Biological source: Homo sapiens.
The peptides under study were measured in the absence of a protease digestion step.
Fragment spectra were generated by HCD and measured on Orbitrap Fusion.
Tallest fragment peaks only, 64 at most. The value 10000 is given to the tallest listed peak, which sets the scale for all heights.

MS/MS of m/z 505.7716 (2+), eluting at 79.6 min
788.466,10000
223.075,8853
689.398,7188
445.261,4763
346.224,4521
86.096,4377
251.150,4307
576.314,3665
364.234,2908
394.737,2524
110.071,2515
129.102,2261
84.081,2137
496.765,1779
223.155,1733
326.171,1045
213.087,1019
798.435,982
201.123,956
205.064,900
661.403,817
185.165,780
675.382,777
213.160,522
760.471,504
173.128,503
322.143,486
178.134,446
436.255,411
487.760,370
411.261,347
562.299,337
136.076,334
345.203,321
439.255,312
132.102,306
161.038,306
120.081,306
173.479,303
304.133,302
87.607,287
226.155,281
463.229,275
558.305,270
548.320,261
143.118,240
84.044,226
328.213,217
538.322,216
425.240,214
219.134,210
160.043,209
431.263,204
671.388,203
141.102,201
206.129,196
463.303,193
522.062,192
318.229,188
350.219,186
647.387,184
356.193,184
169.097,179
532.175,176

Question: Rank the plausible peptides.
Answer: HLLPDIVTC (99%)

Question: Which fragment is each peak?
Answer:
86.096	imm. L/I
110.071	imm. H
173.128	int(VT-CO)
185.165	int(IV-CO)
201.123	int(VT)
205.064	y2-H2O
213.087	int(PD)
213.160	int(IV)
223.075	y2
223.155	a2
251.150	b2
304.133	y3-H2O
322.143	y3
326.171	int(LPD)
345.203	b6^2+
346.224	b3-H2O
364.234	b3
394.737	b7^2+
425.240	int(PDIV)
436.255	b8-H2O^2+
439.255	int(LLPD)
445.261	b8^2+
496.765	precursor-H2O^2+
548.320	a5
558.305	b5-H2O
576.314	b5
661.403	a6
671.388	b6-H2O
689.398	b6
760.471	a7
788.466	b7

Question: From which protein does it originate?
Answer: Cancer-related nucleoside-triphosphatase (NTPCR, Q9BSD7), residues 176 to 184.

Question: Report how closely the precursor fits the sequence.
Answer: Theoretical m/z 505.7706; mass error +2.0 ppm.

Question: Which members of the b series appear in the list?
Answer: b2, b3, b5, b6, b7 and b8.

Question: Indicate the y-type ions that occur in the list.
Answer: y2 and y3.